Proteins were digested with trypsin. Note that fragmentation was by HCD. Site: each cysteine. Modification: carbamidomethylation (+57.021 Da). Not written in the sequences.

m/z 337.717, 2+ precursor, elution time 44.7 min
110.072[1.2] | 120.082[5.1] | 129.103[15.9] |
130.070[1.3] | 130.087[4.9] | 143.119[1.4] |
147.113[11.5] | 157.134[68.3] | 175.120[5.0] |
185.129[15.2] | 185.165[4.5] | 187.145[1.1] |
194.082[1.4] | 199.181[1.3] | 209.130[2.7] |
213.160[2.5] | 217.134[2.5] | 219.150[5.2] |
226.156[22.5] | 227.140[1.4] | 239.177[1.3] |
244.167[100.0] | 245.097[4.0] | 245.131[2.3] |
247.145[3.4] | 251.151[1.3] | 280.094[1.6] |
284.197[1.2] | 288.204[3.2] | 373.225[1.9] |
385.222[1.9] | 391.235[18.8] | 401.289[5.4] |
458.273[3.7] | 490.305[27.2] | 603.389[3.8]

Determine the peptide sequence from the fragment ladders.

The 2+ precursor at m/z 337.717 corresponds to a neutral mass of 673.419 Da.

y series, read from the C-terminus, beginning at water plus a proton (19.018):
y1 147.113: +128.095 = K
y2 244.167: +97.054 = P
y3 391.235: +147.068 = F
y4 490.305: +99.070 = V
y5 603.389: +113.084 = L/I
From: last y ion; to: whole peptide (MH+); difference: 71.04 = A

The b series goes from the N-terminus, and its starting value is a proton (1.007):
b2 185.129: +184.122 = a gap (could be A + L/I, in either order)
b3 284.197: +99.068 = V
Last b -> MH+ - H2O (whole peptide): 372.22 = an open gap

The spectrum is assigned to ALVFPK, calculated mass 673.416 Da. These steps cannot tell L from I.

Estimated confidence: near certain
Assignments: 244.167 is y_2 | 157.134 is a_2 | 490.305 is y_4 | 226.156 is y_2-H2O | 391.235 is y_3 | 129.103 is y_1-H2O | 185.129 is b_2 | 147.113 is y_1 | 219.150 is internal VF-CO | 120.082 is imm(F) | 130.087 is y_1-NH3 | 185.165 is internal LV-CO | 603.389 is y_5 | 247.145 is internal VF | 217.134 is internal FP-CO | 213.160 is internal LV | 245.131 is internal FP | 373.225 is y_3-H2O | 227.140 is y_2-NH3 | 284.197 is b_3